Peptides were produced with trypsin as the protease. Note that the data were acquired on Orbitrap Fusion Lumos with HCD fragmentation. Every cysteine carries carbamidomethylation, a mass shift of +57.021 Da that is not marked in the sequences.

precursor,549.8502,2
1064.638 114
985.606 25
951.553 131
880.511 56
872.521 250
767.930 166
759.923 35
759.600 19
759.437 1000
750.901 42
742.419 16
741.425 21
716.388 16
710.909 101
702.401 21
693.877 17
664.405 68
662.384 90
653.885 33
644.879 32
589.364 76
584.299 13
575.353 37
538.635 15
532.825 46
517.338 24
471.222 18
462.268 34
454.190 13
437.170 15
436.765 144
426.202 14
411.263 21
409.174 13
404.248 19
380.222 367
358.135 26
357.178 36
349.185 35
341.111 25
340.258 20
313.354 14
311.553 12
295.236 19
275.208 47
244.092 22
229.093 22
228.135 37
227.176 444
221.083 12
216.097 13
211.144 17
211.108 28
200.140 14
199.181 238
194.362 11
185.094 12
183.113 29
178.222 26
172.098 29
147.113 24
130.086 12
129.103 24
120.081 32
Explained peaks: 185.094 int PS, 199.181 a2, 211.144 int LP, 227.176 b2, 340.258 b3, 349.185 y3, 380.222 y7^2, 411.263 int LLPS, 436.765 y8^2, 462.268 y4, 575.353 y5, 662.384 y6, 741.425 y7-H2O, 759.437 y7, 872.521 y8, 985.606 y9
Possible sequences:
#1 LLLPSLISSR [0.99]
Modified residues: none; Monoisotopic mass: 1097.6808 Da; Precursor error: +4.5 ppm; Share of listed intensity explained: 63%; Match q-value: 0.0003; Observed mass: 1097.686 Da